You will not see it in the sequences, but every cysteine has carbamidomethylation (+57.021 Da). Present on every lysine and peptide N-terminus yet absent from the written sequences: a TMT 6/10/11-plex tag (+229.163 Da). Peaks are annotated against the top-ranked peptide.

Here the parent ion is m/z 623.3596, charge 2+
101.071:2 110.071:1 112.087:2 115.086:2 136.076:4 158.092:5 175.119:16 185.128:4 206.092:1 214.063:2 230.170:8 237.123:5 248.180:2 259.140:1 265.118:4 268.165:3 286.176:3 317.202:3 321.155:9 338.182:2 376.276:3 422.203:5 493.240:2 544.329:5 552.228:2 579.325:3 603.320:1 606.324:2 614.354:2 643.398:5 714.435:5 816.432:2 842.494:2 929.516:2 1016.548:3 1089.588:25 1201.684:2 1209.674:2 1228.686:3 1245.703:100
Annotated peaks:
1245.703: parent
175.119: y_1
230.170: whole tag
643.398: b_4
544.329: b_3
158.092: y_1-17
714.435: b_5
317.202: b_1
842.494: b_6
816.432: y_7
101.071: imm(Q)
929.516: y_8
614.354: parent-18(2+)
112.087: imm(R-17)
259.140: y_2-17
603.320: y_5
Call: SLNVAQQTR [0.99]
Molecular formula: C49[13C]4H93N16[15N]O17
Theoretical neutral mass: 1244.7040 Da
Precursor mass error: +0.5 ppm
From protein: Myotubularin-related protein 9 (MTMR9, Q96QG7)
Position in protein: 238-246
Order taken from the database: Q7-T8

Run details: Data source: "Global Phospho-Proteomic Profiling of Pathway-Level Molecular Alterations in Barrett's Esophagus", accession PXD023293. Material from Homo sapiens was analysed. Sample details: material: esophageal biopsy; multiplexed: Barrett's esophagus, paired adjacent normal and non-Barrett's control biopsies. Proteins were proteolysed with trypsin. The peptides were measured on Q Exactive HF-X. The peak lists were processed by MaxQuant, which moves fragments of known charge to their 1+ m/z.